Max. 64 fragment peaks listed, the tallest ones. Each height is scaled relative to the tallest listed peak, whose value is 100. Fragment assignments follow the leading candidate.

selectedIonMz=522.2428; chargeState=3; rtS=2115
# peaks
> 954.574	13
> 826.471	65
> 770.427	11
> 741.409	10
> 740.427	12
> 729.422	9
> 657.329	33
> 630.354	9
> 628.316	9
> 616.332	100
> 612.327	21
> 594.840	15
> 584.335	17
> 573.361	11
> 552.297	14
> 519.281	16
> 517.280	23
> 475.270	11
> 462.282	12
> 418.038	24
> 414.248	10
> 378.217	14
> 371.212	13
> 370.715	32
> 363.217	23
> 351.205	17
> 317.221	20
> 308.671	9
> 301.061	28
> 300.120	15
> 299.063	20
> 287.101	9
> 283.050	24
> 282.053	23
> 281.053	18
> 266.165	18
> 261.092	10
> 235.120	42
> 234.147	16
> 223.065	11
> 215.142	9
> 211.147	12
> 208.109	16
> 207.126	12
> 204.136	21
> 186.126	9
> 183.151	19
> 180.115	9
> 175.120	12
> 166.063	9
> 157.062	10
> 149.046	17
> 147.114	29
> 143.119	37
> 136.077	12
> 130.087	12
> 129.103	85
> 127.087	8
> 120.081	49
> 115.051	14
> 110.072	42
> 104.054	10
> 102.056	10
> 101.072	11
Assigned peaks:
- Imm-Q, 101.072
- Imm-E, 102.056
- Imm-M, 104.054
- Imm-H, 110.072
- b2+, 115.051
- Imm-F, 120.081
- y2+, 234.147
- y6+, 657.329
- y7+, 770.427
Likeliest peptide: GGSDAMEFIAQSHKS
Certainty: strong
Modifications: none; Molecular formula: C65H101N19O24S; Calculated mass: 1563.6988 Da; Precursor mass error: +5.0 ppm; Explained intensity: 15%; Cleavages seen: 4 of 14; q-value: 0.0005; From protein: Mitochondrial intermediate peptidase (OCT1, P35999); Location: 758-772; Measured neutral mass: 1563.707 Da; Order not shown by the fragments: S3-F8, A10-H13, K14-S15

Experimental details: Taxon: Saccharomyces cerevisiae. Recorded for this sample: material: mitochondria; genotype: wild type; method: Orbitrap Exploris 480, DDA positive mode. Digestion of the proteins employed trypsin. The technique used to fragment the peptides was HCD.